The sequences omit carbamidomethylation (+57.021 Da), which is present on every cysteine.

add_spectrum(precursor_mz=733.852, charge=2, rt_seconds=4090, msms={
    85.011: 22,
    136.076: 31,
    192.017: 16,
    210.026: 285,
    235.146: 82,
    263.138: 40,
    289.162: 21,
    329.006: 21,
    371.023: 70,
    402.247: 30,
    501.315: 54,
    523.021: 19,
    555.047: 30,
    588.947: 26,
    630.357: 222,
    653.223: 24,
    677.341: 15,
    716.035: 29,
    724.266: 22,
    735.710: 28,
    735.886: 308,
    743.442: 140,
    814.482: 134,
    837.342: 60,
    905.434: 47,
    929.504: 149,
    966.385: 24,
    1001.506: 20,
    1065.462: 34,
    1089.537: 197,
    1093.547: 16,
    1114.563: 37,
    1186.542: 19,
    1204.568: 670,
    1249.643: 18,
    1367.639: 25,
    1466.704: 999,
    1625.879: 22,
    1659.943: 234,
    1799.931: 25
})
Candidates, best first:
  VYDCDAIEVLNR (confident)
Mods: only the fixed ones | Molecular formula: C62H99N17O22S | Explained intensity: 70% | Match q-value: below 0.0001 | Organism: Pseudomonas fluorescens | Observed mass: 1465.689 Da | Residues the ladder does not order: N11-R12
Peak labels:
136.076: immonium Y
235.146: a2
263.138: b2
289.162: y2
402.247: y3
501.315: y4
630.357: y5
653.223: b5
724.266: b6
743.442: y6
814.482: y7
837.342: b7
929.504: y8
966.385: b8
1065.462: b9
1089.537: y9
1186.542: y10-H2O
1204.568: y10
1367.639: y11
1466.704: parent

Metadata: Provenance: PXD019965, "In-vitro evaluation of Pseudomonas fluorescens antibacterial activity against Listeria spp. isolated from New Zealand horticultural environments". The sample comes from Pseudomonas fluorescens. Pseudomonas fluorescens isolates from an apple packhouse that inhibit Listeria on solid media were profiled by whole-cell lysate proteomics to compare secretion system proteins, especially the type VI secretion system, among strains. Four strains were analysed. The sample: material: cells; medium: BHI broth; time: 24 h growth; extract: whole-cell lysate, tryptic digest. Proteins were proteolysed with trypsin. The peptides were measured on TripleTOF 6600.